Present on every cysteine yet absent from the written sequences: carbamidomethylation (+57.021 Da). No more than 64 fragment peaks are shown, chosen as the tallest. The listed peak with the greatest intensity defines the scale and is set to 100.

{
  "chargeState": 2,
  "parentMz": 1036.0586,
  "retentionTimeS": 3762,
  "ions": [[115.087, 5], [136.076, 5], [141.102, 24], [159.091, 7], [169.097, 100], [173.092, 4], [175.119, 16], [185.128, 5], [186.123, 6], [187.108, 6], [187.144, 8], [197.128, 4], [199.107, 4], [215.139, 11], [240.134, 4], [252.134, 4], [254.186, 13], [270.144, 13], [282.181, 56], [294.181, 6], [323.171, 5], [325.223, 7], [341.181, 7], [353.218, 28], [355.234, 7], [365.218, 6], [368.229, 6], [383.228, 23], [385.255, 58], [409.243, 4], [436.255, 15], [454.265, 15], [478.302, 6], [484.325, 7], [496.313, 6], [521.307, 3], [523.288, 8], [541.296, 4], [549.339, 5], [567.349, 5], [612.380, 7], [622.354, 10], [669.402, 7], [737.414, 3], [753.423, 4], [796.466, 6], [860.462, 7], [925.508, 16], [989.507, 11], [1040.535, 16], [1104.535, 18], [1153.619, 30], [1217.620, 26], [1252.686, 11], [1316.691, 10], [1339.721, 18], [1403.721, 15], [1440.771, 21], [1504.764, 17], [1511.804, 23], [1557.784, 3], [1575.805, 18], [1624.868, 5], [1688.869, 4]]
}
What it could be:
  LTPAIATSVIDETM[Oxidation]QVPLR (confidence 99%)
Chemical formula: C90H155N23O30S | Precursor error: -0.2 ppm | Share of listed intensity explained: 69% | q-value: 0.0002 | Neutral mass: 2070.103 Da
Identified fragments: 175.119 y1, 187.144 a2, 197.128 b2-H2O, 215.139 b2, 252.134 internal TPA-H2O, 270.144 internal TPA, 282.181 internal PAI, 294.181 b3-H2O, 353.218 internal PAIA, 355.234 a4, 365.218 b4-H2O, 368.229 y3-NH3, 383.228 b4, 385.255 y3, 454.265 internal PAIAT, 478.302 b5-H2O, 484.325 y4, 496.313 b5, 541.296 internal PAIATS, 549.339 b6-H2O, 567.349 b6, 612.380 y5, 737.414 b8-H2O, 796.466 y7-CH4SO, 860.462 y7, 925.508 y8-CH4SO, 989.507 y8, 1040.535 y9-CH4SO, 1104.535 y9, 1153.619 y10-CH4SO, 1217.620 y10, 1252.686 y11-CH4SO, 1316.691 y11, 1339.721 y12-CH4SO, 1403.721 y12, 1440.771 y13-CH4SO, 1504.764 y13, 1511.804 y14-CH4SO, 1557.784 y14-H2O, 1575.805 y14

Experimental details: Species: Synechococcus elongatus PCC 7942 = FACHB-805. The protein sample was treated with trypsin for digestion. Instrument: Q Exactive.